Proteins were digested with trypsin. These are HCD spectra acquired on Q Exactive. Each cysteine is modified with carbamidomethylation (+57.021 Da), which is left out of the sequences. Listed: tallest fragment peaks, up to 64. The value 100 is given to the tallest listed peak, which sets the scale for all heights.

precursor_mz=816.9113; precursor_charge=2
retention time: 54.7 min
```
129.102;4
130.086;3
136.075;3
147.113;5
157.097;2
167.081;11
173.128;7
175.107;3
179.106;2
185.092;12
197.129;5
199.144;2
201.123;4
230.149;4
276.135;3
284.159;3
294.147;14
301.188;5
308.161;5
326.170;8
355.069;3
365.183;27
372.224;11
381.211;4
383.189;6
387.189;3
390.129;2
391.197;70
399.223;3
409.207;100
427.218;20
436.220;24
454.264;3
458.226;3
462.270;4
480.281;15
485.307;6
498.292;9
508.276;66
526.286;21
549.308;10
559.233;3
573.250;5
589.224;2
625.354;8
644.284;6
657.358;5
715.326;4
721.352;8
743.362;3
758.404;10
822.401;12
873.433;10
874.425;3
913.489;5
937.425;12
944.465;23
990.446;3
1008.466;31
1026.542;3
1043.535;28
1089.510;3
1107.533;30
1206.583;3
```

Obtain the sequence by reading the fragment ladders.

The precursor's neutral mass is 1631.808 Da, given m/z 816.9113 and charge 2+.

From the C-terminus, the y series, with water plus one proton (19.018) as its origin:
y1 147.113: +128.095 = K
y2 294.147: +147.034 = M(+15.99)
y3 365.183: +71.036 = A
y4 436.220: +71.037 = A
y5 549.308: +113.088 = L/I
y7 721.352: +172.044 = maybe D + G; order not shown
y8 822.401: +101.049 = T
y9 937.425: +115.024 = D
y10 1008.466: +71.041 = A
y11 1107.533: +99.067 = V
Mass difference, last y ion to MH+: 525.28 = a stretch of undetermined residues

Start at 1.007 (a proton) and follow the b series from the N-terminus:
b ion 326.170: +325.163 = a stretch of undetermined residues
b ion 427.218: +101.048 = T
b ion 526.286: +99.068 = V
b ion 625.354: +99.068 = V

That gives (325.163 Da)TVVADT(172.044 Da)LAAM[Oxidation]K; these steps do not settle the rest. L is written for L/I.

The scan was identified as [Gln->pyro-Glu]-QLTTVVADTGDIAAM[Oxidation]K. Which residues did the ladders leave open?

Gap 325.163 -> [Gln->pyro-Glu]-QLT (325.164)
Gap 172.044 -> GD (172.048)
The peptide's calculated mass is 1631.808 Da.

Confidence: 99%
Fragment matches: [(147.113, "y1 +K"), (294.147, "y2 +M[Oxidation]"), (365.183, "y3 +A"), (436.220, "y4 +A"), (549.308, "y5 +I"), (721.352, "y7 +GD"), (822.401, "y8 +T"), (937.425, "y9 +D"), (1008.466, "y10 +A"), (1107.533, "y11 +V"), (326.170, "b3 +[Gln->pyro-Glu]-QLT"), (427.218, "b4 +T"), (526.286, "b5 +V"), (625.354, "b6 +V"), (129.102, "y1-H2O"), (130.086, "y1-NH3"), (230.149, "y2-CH4SO"), (276.135, "y2-H2O"), (301.188, "y3-CH4SO"), (372.224, "y4-CH4SO"), (485.307, "y5-CH4SO"), (657.358, "y7-CH4SO"), (758.404, "y8-CH4SO"), (873.433, "y9-CH4SO"), (944.465, "y10-CH4SO"), (990.446, "y10-H2O"), (1043.535, "y11-CH4SO"), (1089.510, "y11-H2O"), (308.161, "b3-H2O"), (409.207, "b4-H2O"), (508.276, "b5-H2O"), (197.129, "a2"), (399.223, "a4"), (498.292, "a5"), (173.128, "internal TV-CO"), (199.144, "internal VV"), (201.123, "internal TV"), (387.189, "internal VADT")]